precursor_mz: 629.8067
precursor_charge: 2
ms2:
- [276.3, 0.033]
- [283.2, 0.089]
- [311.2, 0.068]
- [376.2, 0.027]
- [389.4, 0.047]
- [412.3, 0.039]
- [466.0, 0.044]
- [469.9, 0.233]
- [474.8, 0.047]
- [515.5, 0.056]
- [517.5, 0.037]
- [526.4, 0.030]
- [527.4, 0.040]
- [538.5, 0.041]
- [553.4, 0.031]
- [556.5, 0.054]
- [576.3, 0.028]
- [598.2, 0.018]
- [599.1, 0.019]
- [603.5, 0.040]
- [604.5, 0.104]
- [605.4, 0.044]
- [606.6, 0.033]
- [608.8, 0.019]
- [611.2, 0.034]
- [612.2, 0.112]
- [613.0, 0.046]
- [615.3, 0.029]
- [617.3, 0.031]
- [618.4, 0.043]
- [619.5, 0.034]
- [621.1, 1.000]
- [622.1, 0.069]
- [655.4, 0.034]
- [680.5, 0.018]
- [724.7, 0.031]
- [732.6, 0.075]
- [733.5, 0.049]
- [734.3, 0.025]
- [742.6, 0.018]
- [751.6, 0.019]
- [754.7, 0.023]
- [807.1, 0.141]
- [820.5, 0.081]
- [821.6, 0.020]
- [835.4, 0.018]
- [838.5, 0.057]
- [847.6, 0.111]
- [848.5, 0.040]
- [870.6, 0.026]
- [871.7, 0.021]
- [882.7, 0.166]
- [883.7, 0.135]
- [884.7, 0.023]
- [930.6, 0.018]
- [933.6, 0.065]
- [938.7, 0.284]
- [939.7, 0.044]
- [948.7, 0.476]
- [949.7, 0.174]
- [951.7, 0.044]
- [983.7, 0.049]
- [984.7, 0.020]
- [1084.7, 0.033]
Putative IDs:
  FYTDQSQLTR: high
Modified residues: none
Theoretical neutral mass: 1257.5990 Da
Mass error: -0.1 ppm
Intensity explained: 51%
Bonds covered: 9 of 9
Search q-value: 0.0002
From protein: NTF2 domain-containing protein (SELMODRAFT_7969, D8QRC6)
Residues: 23-32
Taxon: Selaginella moellendorffii
Annotation:
ion	m/z
precursor-H2O²⁺	621.1
y8	948.7
y8 isotope	949.7
y7	847.6
y5	604.5
a2	283.2
y6	732.6
y9²⁺	556.5
b8	983.7
y3	389.4
y5 isotope	605.4
y7 isotope	848.5
b4	527.4
b3	412.3
y4	517.5
b5	655.4
y2	276.3
b9	1084.7
b7	870.6
b8 isotope	984.7
y8-H2O	930.6

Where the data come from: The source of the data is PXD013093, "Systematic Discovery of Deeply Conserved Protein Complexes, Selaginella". Species of origin: Selaginella moellendorffii. Recorded for this sample: run type: fraction series; material: green tissue; extract: native protein extract, size exclusion chromatography; fraction: SEC fraction 05. Protein cleavage by trypsin. The experiment used Orbitrap Fusion Lumos as its mass spectrometer. Fragments were measured at unit resolution, so match them within 0.5 m/z.